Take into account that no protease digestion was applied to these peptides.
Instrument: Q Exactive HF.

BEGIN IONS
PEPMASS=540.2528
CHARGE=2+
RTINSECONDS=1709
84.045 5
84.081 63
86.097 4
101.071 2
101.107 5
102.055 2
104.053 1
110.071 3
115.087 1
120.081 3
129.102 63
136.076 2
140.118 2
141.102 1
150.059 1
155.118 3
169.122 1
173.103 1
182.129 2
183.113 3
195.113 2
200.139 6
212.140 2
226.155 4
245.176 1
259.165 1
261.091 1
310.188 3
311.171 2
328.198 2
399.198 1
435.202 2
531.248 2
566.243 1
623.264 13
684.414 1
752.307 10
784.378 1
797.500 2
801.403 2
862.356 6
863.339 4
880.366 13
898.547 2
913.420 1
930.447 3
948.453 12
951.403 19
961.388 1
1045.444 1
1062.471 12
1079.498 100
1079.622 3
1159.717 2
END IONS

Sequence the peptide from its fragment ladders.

Precursor neutral mass is 1078.491 Da (m/z 540.2528, charge state 2+).

Here is the y series, read from the C-terminus and starting from water plus a proton (19.018):
y1 150.059: +131.041 = M
y3 435.202: +285.143 = maybe E + R, or V + W; order not shown
y4 566.243: +131.041 = M
y5 623.264: +57.021 = G
y6 752.307: +129.043 = E
y7 880.366: +128.059 = Q
y8 951.403: +71.037 = A
From the last y ion up to MH+: 128.10 = K

Start at 1.007 (a proton) and follow the b series from the N-terminus:
b2 200.139: +199.132 = maybe A + K; order not shown
b3 328.198: +128.059 = Q
b 801.403: +473.205 = an open gap
b 930.447: +129.044 = E
Gap from the last b ion to MH+ - H2O: 131.04 = M

Between the cleavages of b 801.403 and y 435.202, by the precursor mass: 156.10 = R

Match: KAQEGMREM, calculated mass 1078.490 Da.

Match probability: 0.99
Annotation: 1079.498 precursor, 84.081 Imm-K-NH3, 951.403 y8, 880.366 y7, 623.264 y5, 752.307 y6, 862.356 y7-H2O, 200.139 b2, 84.045 Imm-E-H2O, 101.107 a1, 863.339 y7-NH3, 930.447 b8, 183.113 b2-NH3, 310.188 b3-H2O, 182.129 b2-H2O, 101.071 Imm-Q, 801.403 b7, 311.171 b3-NH3, 531.248 precursor-H2O^2+, 102.055 Imm-E, 435.202 y3, 328.198 b3, 261.091 y2-H2O, 913.420 b8-NH3, 566.243 y4, 104.053 Imm-M, 784.378 b7-NH3, 150.059 y1